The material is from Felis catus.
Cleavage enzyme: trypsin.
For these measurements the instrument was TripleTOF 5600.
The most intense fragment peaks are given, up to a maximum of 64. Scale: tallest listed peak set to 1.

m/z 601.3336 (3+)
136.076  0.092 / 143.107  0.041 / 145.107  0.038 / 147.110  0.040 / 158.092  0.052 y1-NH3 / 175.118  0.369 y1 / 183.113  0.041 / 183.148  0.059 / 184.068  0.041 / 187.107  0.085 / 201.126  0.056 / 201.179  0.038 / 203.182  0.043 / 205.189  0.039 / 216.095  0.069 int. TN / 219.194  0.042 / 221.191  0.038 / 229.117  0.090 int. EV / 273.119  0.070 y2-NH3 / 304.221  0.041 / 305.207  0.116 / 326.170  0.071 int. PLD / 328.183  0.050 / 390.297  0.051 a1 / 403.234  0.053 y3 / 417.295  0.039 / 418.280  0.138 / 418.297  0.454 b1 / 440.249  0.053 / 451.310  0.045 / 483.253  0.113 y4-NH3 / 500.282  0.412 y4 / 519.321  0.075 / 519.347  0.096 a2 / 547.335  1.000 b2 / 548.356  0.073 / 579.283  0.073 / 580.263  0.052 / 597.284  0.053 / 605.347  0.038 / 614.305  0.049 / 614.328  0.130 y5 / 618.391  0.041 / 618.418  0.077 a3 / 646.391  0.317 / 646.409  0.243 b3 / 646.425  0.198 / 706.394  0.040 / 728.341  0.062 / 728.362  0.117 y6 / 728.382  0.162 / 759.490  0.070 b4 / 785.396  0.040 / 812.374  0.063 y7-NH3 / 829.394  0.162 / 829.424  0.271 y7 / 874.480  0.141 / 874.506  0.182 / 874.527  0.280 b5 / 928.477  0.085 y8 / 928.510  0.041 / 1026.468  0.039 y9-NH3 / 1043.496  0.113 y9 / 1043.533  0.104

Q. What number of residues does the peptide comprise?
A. Its length is 13 residues.

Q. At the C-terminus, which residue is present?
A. Arginine (R).

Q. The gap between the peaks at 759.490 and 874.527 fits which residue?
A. Measured gap 115.037 versus residue mass 115.027: a match to aspartate (D).

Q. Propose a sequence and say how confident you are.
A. [iTRAQ8plex]-LEVLDVTNNPLDR (prob. 0.99)

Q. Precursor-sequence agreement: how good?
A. The computed m/z is 601.3369; the error is therefore -5.5 ppm.